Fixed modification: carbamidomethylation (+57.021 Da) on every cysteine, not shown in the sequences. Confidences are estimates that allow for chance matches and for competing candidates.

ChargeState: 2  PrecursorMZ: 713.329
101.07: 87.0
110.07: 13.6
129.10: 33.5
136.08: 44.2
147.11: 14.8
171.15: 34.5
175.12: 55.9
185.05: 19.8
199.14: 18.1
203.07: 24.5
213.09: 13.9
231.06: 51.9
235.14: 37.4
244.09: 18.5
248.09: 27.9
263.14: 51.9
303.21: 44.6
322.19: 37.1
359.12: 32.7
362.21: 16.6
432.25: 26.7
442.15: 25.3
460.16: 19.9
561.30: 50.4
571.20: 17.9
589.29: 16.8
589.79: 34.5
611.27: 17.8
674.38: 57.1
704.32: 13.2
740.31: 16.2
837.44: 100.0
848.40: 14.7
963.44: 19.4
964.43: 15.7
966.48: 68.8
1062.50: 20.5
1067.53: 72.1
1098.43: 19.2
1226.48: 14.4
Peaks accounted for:
- y1 +R, 175.12
- y2 +K, 303.21
- y3 +E, 432.25
- y4 +E, 561.30
- y5 +I, 674.38
- y6 +Y, 837.44
- y7 +E, 966.48
- y8 +T, 1067.53
- b2 +DD, 231.06
- b3 +Q, 359.12
- b4 +T, 460.16
- y9-H2O^2, 589.29
- y9-NH3^2, 589.79
- b4-H2O, 442.15
- b5-H2O, 571.20
- a2, 203.07
- precursor-H2O^2, 704.32
- DQ internal, 244.09
- imm. Q, 101.07
- imm. Y, 136.08
Best candidate: DDQTEYIEEKR (0.99)
Theoretical neutral mass: 1424.6420 Da
Order not shown by the fragments: none
Further peaks fit a co-eluting peptide: VYVVDEGTEREK (2+, m/z 712.35): y1 147.11, b2 263.14, b3 362.21, y7 848.40, y8 963.44, y9 1062.50

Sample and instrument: Sample species: Sparus aurata. The sample: material: skin mucus; treatment: hypoxia. Protein digestion was performed with trypsin. Acquisition instrument: Q Exactive.